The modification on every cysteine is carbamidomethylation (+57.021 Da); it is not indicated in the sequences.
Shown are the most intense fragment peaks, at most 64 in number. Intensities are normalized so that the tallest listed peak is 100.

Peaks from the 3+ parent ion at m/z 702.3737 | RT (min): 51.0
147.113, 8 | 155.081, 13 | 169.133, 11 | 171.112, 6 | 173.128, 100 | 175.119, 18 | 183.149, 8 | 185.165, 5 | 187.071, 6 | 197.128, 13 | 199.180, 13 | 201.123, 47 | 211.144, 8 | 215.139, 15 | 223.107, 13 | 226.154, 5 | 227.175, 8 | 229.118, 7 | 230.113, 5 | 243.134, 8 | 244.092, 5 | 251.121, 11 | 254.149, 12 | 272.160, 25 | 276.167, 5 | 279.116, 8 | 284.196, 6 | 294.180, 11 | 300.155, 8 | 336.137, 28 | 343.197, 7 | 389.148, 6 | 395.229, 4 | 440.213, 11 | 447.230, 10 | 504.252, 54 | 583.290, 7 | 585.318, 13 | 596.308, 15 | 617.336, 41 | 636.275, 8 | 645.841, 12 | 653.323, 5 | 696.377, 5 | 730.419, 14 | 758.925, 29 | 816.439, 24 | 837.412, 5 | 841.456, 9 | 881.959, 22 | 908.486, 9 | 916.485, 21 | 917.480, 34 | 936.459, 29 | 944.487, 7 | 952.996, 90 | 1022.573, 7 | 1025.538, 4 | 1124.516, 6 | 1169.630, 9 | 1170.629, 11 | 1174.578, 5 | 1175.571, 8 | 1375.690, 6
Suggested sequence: TVAAMDLLVPGVGEIIGGSQR plus a sodium ion in place of a proton (+21.982 Da), site not determined [very likely]
Interpreted peaks:
147.113, 8 = none | 155.081, 13 = PG internal | 169.133, 11 = VP-CO internal | 171.112, 6 = VA internal | 173.128, 100 = a2 | 175.119, 18 = y1 | 183.149, 8 = none | 185.165, 5 = none | 187.071, 6 = GE internal | 197.128, 13 = VP internal | 199.180, 13 = LL-CO internal | 201.123, 47 = b2 | 211.144, 8 = none | 215.139, 15 = EI-CO internal | 223.107, 13 = none | 226.154, 5 = none | 227.175, 8 = LL internal | 229.118, 7 = none | 230.113, 5 = none | 243.134, 8 = EI internal | 244.092, 5 = none | 251.121, 11 = none | 254.149, 12 = b3-H2O | 272.160, 25 = b3 | 276.167, 5 = none | 279.116, 8 = none | 284.196, 6 = IIG internal | 294.180, 11 = none | 300.155, 8 = GEI internal | 336.137, 28 = none | 343.197, 7 = b4 | 389.148, 6 = none | 395.229, 4 = none | 440.213, 11 = PGVGE internal | 447.230, 10 = y4 | 504.252, 54 = y5 | 583.290, 7 = none | 585.318, 13 = y12++ | 596.308, 15 = none | 617.336, 41 = y6 | 636.275, 8 = none | 645.841, 12 = none | 653.323, 5 = none | 696.377, 5 = none | 730.419, 14 = y7 | 758.925, 29 = none | 816.439, 24 = y16++ | 837.412, 5 = b8 | 841.456, 9 = y8-H2O | 881.959, 22 = y17++ | 908.486, 9 = none | 916.485, 21 = y9 | 917.480, 34 = y18++ | 936.459, 29 = none | 944.487, 7 = y19-NH3++ | 952.996, 90 = y19++ | 1022.573, 7 = none | 1025.538, 4 = none | 1124.516, 6 = none | 1169.630, 9 = y12 | 1170.629, 11 = y12 iso1 | 1174.578, 5 = none | 1175.571, 8 = none | 1375.690, 6 = b14

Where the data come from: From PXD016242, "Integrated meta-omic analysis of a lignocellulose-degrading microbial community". A cellulose-degrading, methane-producing microbial consortium (SEM1b) enriched from a biogas reactor was grown on spruce cellulose and sampled over its life cycle at eight time points in triplicate flasks. Metaproteomics, with metatranscriptomics and metabolomics, was used to estimate absolute protein and RNA levels and protein-to-RNA ratios per population over time. Conditions of this sample: organism: SEM1b microbial consortium (Ruminiclostridium thermocellum, Coprothermobacter proteolyticus, Methanothermobacter thermautotrophicus and others); material: cells from culture; medium: spruce cellulose medium; time: 18 h. Protein cleavage by trypsin. The fragmentation method was HCD, and the measurements were made on Q Exactive.